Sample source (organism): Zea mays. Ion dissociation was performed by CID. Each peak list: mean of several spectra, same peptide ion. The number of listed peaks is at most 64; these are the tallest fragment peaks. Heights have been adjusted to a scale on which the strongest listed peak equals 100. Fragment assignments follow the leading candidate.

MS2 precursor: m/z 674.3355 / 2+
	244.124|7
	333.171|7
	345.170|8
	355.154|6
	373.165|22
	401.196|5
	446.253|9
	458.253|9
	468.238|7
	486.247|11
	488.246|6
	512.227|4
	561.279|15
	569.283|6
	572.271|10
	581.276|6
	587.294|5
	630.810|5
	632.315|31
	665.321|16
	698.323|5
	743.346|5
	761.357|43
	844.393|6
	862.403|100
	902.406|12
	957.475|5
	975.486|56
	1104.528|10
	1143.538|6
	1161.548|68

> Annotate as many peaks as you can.
333.171 is y3; 446.253 is y4; 561.279 is y5; 632.315 is y6; 761.357 is y7; 862.403 is y8; 975.486 is y9; 488.246 is y9(2+); 1104.528 is y10; 1161.548 is y11; 581.276 is y11(2+); 630.810 is y12(2+); 244.124 is b3; 373.165 is b4; 486.247 is b5; 587.294 is b6; 902.406 is b9; 743.346 is y7-18; 844.393 is y8-18; 957.475 is y9-18; 1143.538 is y11-18; 572.271 is y11-18(2+); 355.154 is b4-18; 468.238 is b5-18; 569.283 is b6-18; 698.323 is b7-18; 345.170 is a4; 458.253 is a5; 665.321 is prec-18(2+); 401.196 is int GELT

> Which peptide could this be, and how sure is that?
SVGELTEADLEGK
Conf.: very strong, 99%
Could also be: none in contention

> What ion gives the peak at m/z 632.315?
Identity of m/z 632.315: y6 - the last 6 residues (ADLEGK), charge 1+.

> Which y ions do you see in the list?
y3, y4, y5, y6, y7, y8, y9, y10, y11 and y12.

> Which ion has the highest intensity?
The ion observed at m/z 862.403 is y8. It represents the last 8 residues (TEADLEGK), charge 1+.